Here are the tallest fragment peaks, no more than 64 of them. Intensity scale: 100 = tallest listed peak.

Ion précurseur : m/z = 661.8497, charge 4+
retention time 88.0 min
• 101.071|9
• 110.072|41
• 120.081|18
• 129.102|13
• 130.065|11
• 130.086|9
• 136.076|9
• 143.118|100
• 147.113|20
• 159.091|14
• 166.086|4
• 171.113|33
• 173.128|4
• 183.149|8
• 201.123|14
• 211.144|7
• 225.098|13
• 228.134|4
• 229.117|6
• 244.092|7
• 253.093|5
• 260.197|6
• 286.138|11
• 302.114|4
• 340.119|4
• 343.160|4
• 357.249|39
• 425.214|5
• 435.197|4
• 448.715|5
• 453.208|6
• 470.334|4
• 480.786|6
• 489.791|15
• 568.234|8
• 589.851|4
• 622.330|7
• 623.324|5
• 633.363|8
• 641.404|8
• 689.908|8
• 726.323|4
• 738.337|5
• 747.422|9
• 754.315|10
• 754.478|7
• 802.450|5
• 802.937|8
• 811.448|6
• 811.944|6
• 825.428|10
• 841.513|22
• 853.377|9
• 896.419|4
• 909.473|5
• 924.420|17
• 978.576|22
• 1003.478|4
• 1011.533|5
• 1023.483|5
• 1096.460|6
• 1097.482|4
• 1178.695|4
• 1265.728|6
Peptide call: AVDLSHN[+0.9840]WVQDLSSIHSLGNLPLK, probability 98%
Formula: C118H186N32O37
Calculated mass: 2643.3657 Da
Mass error: +1.5 ppm
Explained intensity: 83%
Bonds covered: 18 of 23
From protein: Nuclear RNA export factor 2 (nxf2, Q9VV73)
Species: Drosophila melanogaster
Observed mass: 2643.370 Da
Order taken from the database: A1-V2, L4-H6, S14-I15, G19-N20
Peak labels: immonium Q at 101.071, immonium H at 110.072, y(1)-H2O at 129.102, y(1)-NH3 at 130.086, a(2) at 143.118, y(1) at 147.113, immonium W at 159.091, b(2) at 171.113, int(LS-CO) at 173.128, int(LP-CO) at 183.149, int(LS) at 201.123, int(LP) at 211.144, int(SH) at 225.098, int(VQ) at 228.134, int(DL) at 229.117, int(QD) at 244.092, int(HN[+0.9840]) at 253.093, y(2) at 260.197, b(3) at 286.138, int(N[+0.9840]W) at 302.114, int(VQD) at 343.160, y(3) at 357.249, int(SSIH) at 425.214, int(DLSH) at 453.208, y(4) at 470.334, y(9)-H2O^2 at 480.786, y(9)^2 at 489.791, y(11)^2 at 589.851, b(6) at 623.324, y(12)^2 at 633.363, y(6) at 641.404, y(13)^2 at 689.908, b(7) at 738.337, y(14)^2 at 747.422, y(7) at 754.478, y(15)-H2O^2 at 802.450, y(15)-NH3^2 at 802.937, y(15)^2 at 811.448, y(15)^2+i at 811.944, y(22)^3 at 825.428, y(8) at 841.513, b(8) at 924.420, y(9) at 978.576, y(18)^2 at 1011.533, b(9) at 1023.483, y(11) at 1178.695, y(12) at 1265.728

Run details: Origin (species): Drosophila melanogaster. Digestion: trypsin. Fragmentation by HCD; spectra measured on Q Exactive.